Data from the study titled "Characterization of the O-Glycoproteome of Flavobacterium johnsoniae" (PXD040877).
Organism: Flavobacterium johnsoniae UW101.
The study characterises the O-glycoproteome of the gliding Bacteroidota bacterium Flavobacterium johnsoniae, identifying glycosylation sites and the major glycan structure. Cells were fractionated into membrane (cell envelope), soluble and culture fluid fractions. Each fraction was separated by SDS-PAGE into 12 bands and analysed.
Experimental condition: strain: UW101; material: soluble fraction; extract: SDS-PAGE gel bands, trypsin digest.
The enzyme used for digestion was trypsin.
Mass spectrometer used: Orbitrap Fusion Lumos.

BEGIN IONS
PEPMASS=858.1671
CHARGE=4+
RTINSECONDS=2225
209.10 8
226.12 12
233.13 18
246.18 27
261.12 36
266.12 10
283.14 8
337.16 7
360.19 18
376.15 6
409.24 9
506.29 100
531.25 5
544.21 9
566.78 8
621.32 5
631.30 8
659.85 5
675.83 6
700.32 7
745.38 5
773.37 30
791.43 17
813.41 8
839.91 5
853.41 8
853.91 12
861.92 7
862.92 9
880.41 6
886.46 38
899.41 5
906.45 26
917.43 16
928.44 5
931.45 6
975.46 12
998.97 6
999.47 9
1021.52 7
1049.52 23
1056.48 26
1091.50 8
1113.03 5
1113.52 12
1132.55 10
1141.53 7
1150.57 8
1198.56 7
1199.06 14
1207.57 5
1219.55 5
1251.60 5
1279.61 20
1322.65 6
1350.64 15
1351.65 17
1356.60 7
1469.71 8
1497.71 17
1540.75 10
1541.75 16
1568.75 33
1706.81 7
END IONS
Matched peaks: {"246.18": "y2", "409.24": "y3", "506.29": "y4", "621.32": "y5", "791.43": "y7", "906.45": "y8", "659.85": "y12^2", "862.92": "y15^2", "931.45": "y16^2", "531.25": "b5", "773.37": "b7", "886.46": "b8", "1049.52": "b9", "1150.57": "b10", "1279.61": "b11", "1350.64": "b12", "675.83": "b12^2", "1497.71": "b13", "1568.75": "b14", "853.41": "b15^2", "917.43": "b16^2", "998.97": "b17^2", "1056.48": "b18^2", "1113.03": "b19^2", "1141.53": "b20^2", "1198.56": "b21^2", "880.41": "b23^3", "975.46": "b26^3", "1706.81": "y15-H2O", "1132.55": "b10-H2O", "566.78": "b10-H2O^2", "631.30": "b11-H2O^2", "745.38": "a7", "1021.52": "a9", "1322.65": "a12", "1540.75": "a14", "853.91": "prec-NH3^4", "209.10": "internal AH", "233.13": "internal PY-CO", "261.12": "internal PY", "266.12": "internal HQ", "337.16": "internal AHQ", "360.19": "internal PYV", "376.15": "internal DPY", "544.21": "internal HQYD", "999.47": "b17^2 13C", "1113.52": "b19^2 13C", "1199.06": "b21^2 13C", "1351.65": "b12 13C", "1541.75": "a14 13C"}
First choice: TGTDRIELYTEAFAHQYDLGNKN[Deamidated]GIDPYVK
How sure: 0.99
Next best: none
Mods: deamidation on N23
Elemental formula: C153H229N39O51
Calculated monoisotopic mass: 3428.6525 Da
Matched intensity: 89%
Bonds covered: 22 of 29
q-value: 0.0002